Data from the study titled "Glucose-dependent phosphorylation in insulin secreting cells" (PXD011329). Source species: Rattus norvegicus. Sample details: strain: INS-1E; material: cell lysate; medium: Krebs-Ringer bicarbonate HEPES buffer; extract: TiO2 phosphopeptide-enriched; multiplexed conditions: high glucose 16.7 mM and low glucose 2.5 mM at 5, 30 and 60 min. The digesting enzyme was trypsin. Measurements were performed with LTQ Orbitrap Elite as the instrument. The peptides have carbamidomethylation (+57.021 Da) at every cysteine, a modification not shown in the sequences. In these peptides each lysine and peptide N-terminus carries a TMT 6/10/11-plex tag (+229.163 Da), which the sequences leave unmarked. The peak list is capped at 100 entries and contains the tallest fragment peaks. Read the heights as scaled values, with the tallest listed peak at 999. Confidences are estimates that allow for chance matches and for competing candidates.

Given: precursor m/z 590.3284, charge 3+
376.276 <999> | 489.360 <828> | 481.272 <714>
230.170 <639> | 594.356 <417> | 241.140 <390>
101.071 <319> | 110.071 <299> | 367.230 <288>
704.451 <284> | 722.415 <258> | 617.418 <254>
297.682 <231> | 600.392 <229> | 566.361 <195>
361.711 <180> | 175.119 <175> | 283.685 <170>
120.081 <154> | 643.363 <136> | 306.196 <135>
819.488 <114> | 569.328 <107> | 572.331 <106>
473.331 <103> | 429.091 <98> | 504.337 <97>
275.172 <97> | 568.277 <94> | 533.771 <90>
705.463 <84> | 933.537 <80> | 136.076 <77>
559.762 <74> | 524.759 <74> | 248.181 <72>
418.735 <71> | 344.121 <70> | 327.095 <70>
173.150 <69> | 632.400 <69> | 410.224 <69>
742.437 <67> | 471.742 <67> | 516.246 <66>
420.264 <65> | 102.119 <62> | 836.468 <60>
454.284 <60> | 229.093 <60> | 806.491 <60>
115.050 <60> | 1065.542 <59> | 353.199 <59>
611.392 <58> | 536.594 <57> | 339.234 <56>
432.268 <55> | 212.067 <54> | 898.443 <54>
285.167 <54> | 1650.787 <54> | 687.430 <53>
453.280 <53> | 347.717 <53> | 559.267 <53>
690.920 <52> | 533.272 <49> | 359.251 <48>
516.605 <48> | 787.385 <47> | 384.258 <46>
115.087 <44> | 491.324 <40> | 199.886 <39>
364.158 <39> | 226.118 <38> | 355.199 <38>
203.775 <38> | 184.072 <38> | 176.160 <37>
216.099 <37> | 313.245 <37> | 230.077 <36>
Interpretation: HNLQNNDSQLK
Match confidence: very high, 99%
Modified residues: only the fixed ones
Monoisotopic mass: 1767.9633 Da
Precursor error: +0.0 ppm
Matched intensity: 65%
Cleavages seen: 9 of 10
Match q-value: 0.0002
Protein match: Structural maintenance of chromosomes protein (Smc2, D4A5Q2)
Order not shown by the fragments: N6-D7
Assignments: [(376.276, "y1"), (489.360, "y2"), (617.418, "y3"), (704.451, "y4"), (367.230, "b1"), (481.272, "b2"), (241.140, "b2++"), (594.356, "b3"), (297.682, "b3++"), (722.415, "b4"), (361.711, "b4++"), (418.735, "b5++"), (533.272, "b7++"), (359.251, "y1-NH3"), (600.392, "y3-NH3"), (687.430, "y4-NH3"), (353.199, "b4-NH3++"), (410.224, "b5-NH3++"), (524.759, "b7-NH3++"), (339.234, "a1"), (453.280, "a2"), (566.361, "a3"), (216.099, "SQ internal"), (229.093, "NN internal"), (230.077, "ND internal"), (344.121, "NND internal"), (101.071, "Q immonium"), (110.071, "H immonium"), (230.170, "whole tag")]